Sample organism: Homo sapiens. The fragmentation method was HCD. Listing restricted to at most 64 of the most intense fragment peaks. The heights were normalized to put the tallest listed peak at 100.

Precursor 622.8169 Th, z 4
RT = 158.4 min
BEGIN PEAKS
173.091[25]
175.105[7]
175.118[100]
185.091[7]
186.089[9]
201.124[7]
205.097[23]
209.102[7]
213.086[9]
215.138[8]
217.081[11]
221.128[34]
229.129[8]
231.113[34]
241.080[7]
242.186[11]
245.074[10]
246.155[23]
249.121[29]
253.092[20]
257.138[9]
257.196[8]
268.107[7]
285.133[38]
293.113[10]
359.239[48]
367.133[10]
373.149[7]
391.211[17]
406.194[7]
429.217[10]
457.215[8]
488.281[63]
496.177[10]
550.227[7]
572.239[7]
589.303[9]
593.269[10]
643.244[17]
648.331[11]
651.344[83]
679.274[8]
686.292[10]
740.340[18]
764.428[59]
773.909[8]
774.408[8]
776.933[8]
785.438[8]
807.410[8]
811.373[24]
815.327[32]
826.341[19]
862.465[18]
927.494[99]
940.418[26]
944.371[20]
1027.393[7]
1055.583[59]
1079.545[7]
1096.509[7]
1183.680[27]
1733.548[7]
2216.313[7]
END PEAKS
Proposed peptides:
1. TAFHDNEETFLKKYLYEIAR (prob. 0.99)
Precursor mass error: -2.0 ppm
Bond coverage: 15 of 19
Protein: Albumin (ALB, P02768)
Protein's organism: Homo sapiens
Neutral mass: 2487.238 Da
Order not fixed by the main ion series: T1-A2, F3-H4, T9-L11
What each peak is:
173.09 b2+
175.12 y1+
221.13 internal-TF-CO
229.13 y2-NH3+
231.11 internal-TF-H2O
242.19 internal-LK
246.16 y2+
249.12 internal-TF
253.09 internal-HD
257.14 internal-FH-CO
257.20 internal-KK
285.13 internal-FH
293.11 internal-YE
359.24 y3+
367.13 internal-HDN
406.19 internal-LYE
457.22 b4+
488.28 y4+
496.18 internal-HDNE
572.24 b5+
651.34 y5+
686.29 b6+
764.43 y6+
815.33 b7+
927.49 y7+
944.37 b8+
1055.58 y8+
1183.68 y9+